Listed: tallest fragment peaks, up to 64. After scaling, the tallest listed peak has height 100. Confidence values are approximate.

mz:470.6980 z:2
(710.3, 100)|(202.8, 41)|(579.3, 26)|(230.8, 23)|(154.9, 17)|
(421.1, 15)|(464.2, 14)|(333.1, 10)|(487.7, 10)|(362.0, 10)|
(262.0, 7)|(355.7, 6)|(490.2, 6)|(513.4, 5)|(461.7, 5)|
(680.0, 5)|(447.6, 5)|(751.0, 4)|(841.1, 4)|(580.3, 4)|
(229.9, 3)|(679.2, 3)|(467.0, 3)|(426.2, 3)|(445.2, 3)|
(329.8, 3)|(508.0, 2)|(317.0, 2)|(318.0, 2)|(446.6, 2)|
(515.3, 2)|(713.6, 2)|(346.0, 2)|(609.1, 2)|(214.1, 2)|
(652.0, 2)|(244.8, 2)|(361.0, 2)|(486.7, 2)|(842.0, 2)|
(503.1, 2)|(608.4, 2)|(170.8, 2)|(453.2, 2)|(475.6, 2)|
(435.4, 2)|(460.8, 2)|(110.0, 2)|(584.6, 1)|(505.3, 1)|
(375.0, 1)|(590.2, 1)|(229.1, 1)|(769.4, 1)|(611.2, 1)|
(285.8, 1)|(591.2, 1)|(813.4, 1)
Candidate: VMMDMASR
Certainty: 0.99
Modifications: none
Chemical formula: C36H65N11O12S3
Monoisotopic mass: 939.3976 Da
Mass error: -17.2 ppm
Explained intensity: 69%
Bond coverage: 6 of 7
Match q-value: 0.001
Taxon: Desulfobacula toluolica
Observed mass: 939.381 Da
Matched peaks: 202.8 [a2] | 230.8 [b2] | 262.0 [y2] | 333.1 [y3] | 355.7 [y6 2+] | 362.0 [b3] | 421.1 [y7 2+] | 461.7 [parent-H2O 2+] | 464.2 [y4] | 579.3 [y5] | 580.3 [y5 isotope] | 679.2 [b6] | 710.3 [y6] | 841.1 [y7] | 842.0 [y7 isotope]

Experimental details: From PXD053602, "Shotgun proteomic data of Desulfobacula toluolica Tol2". The sample analysed here came from Desulfobacula toluolica Tol2. Recorded for this sample: strain: Tol2; material: cells. Proteins were subjected to digestion with trypsin. The instrument was Bruker Daltonics amaZon series. MS2 resolution: low (0.5 m/z tolerance).